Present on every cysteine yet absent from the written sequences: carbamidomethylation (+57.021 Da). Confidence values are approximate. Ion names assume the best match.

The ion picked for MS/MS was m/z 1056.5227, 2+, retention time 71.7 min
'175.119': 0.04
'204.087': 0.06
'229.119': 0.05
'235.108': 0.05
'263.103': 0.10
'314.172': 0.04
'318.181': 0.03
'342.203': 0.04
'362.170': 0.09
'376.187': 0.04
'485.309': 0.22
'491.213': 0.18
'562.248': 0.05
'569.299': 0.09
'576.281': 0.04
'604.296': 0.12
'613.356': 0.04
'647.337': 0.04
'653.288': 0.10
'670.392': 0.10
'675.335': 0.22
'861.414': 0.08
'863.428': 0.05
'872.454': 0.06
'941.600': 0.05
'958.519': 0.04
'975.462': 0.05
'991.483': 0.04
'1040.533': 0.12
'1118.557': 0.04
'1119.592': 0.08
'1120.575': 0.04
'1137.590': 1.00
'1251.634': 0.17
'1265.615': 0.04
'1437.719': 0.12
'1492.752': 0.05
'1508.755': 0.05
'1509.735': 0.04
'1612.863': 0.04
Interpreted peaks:
229.119: int VE
235.108: a2
263.103: b2
314.172: int ELA
342.203: int VEL
362.170: b3
376.187: int FVE
485.309: y4
491.213: b4
569.299: y12++
604.296: b5
647.337: a6
670.392: y7
675.335: b6
861.414: b7
872.454: y9
975.462: b8
1040.533: y11
1119.592: y12-H2O
1120.575: y12-NH3
1137.590: y12
1251.634: y13
1437.719: y14
1508.755: y15
Putative peptide: DFVELAWNPPASDGGAPIQK (confident, 99%)
Mods: none
Elemental formula: C96H142N24O30
Error: -0.7 ppm
Backbone bonds with an ion: 11 of 19
Precursor neutral mass: 2111.031 Da
Residues the ladder does not order: D1-F2, P10-A11, S12-D13, G14-A16, P17-K20

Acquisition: This sample is of Psylliodes chrysocephalus origin. Recorded for this sample: material: whole body, adult females (pool of 4). Cleavage enzyme: trypsin. Instrument used: Q Exactive. Fragmentation used: HCD.